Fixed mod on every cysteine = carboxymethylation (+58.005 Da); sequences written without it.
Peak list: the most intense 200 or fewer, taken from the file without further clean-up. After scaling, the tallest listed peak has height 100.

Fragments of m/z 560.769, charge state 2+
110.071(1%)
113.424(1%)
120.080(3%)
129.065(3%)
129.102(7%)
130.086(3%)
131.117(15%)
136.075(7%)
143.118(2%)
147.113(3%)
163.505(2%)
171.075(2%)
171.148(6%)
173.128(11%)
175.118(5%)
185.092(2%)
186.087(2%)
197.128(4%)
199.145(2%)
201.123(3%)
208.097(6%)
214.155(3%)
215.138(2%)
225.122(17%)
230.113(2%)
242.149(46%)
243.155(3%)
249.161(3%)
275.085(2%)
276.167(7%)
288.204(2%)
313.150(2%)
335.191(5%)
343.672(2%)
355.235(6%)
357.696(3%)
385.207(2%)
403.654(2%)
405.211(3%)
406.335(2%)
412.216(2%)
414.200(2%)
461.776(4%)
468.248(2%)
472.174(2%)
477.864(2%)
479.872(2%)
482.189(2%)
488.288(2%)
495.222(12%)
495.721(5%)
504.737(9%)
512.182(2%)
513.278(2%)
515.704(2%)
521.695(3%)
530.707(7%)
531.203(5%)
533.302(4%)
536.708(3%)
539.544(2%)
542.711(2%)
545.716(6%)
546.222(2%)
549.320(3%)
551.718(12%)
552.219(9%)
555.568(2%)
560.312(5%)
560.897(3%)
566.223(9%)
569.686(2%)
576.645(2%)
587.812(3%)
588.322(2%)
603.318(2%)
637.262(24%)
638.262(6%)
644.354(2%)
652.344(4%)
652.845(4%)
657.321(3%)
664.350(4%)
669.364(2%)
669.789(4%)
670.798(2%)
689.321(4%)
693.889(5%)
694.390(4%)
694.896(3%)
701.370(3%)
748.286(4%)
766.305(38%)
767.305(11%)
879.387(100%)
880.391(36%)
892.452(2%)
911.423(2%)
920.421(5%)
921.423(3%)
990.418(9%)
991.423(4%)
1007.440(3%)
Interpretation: LQLEACETR
Assignment confidence: very high, 99%
Elemental formula: C45H77N13O18S; Calculated monoisotopic mass: 1119.5230 Da; Backbone bonds with an ion: 8 of 8; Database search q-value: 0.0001; Measured neutral mass: 1119.523 Da; Order not shown by the fragments: none
Explained peaks:
m/z 175.118: y1
m/z 214.155: a2
m/z 225.122: b2-17
m/z 242.149: b2
m/z 243.155: b2 isotope
m/z 276.167: y2
m/z 355.235: b3
m/z 405.211: y3
m/z 495.222: y8-18^2
m/z 495.721: y8-18^2 isotope
m/z 566.223: y4
m/z 637.262: y5
m/z 638.262: y5 isotope
m/z 748.286: y6-18
m/z 766.305: y6
m/z 767.305: y6 isotope
m/z 879.387: y7
m/z 880.391: y7 isotope
m/z 990.418: y8-17
m/z 991.423: y8-17 isotope
m/z 1007.440: y8

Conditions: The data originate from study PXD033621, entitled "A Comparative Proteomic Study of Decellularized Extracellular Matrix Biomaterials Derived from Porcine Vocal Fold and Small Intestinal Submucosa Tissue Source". Species: Sus scrofa. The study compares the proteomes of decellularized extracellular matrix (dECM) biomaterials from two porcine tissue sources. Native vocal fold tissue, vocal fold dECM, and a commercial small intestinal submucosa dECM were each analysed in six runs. Sample conditions: material: vocal fold; treatment: native (not decellularized). The proteins were cleaved with trypsin. MS instrument: Orbitrap Fusion.